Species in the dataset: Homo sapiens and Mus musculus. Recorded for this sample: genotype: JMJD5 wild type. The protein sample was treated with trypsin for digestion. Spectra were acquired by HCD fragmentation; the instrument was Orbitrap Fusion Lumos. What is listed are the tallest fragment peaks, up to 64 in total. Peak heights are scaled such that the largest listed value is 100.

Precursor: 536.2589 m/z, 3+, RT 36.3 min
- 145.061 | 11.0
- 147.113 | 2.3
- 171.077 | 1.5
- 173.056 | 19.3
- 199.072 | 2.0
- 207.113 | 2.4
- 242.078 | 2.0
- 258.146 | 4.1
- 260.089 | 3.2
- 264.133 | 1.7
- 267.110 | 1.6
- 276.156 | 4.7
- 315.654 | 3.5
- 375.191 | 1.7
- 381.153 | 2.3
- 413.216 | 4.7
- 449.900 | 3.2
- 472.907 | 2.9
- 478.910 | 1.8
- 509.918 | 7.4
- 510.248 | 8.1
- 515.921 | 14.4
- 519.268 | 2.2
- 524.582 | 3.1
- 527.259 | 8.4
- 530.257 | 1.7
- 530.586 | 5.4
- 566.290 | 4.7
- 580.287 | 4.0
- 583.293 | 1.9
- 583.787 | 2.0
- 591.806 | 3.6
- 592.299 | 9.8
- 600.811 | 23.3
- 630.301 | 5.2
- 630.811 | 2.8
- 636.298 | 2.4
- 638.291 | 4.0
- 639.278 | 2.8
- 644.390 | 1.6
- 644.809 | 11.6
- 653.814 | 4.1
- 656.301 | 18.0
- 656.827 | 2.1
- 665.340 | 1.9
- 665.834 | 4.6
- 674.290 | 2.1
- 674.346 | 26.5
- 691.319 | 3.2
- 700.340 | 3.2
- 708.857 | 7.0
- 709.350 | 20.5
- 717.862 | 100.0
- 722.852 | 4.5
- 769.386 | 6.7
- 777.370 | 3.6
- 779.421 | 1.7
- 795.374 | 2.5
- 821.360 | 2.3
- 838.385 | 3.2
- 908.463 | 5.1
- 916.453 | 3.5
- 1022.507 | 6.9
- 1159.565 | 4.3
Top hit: (+43.01)-ESFQRFLENHEK
Probability correct: 90%
Alternatives: n/a
Modifications: carbamylation on the N-terminus
Monoisotopic mass: 1605.7536 Da
Intensity explained: 73%
Backbone bonds with an ion: 10 of 11
Residues the ladder does not order: Q4-R5
Annotation:
ion	m/z
y1 +K	147.113
y2 +E	276.156
y3 +H	413.216
y3^2	207.113
y4 +N	527.259
y4^2	264.133
y5 +E	656.301
y6 +L	769.386
y7 +F	916.453
y9^2 +QR	600.811
y10^2 +F	674.346
y10^3	449.900
y11^2 +S	717.862
y11^3	478.910
b1 +(+43.01)-E	173.056
b2 +S	260.089
b5 +FQR	691.319
b6 +F	838.385
y2-18	258.146
y5-18	638.291
y5-17	639.278
y9-18^2	591.806
y9-17^2	592.299
y10-18^2	665.340
y10-17^2	665.834
y11-18^2	708.857
y11-17^2	709.350
b2-18	242.078
b5-17	674.290
b6-17	821.360
a1	145.061
p-18^3	530.257
p-17^3	530.586
internal HE	267.110
internal ENH	381.153
internal SFQR	519.268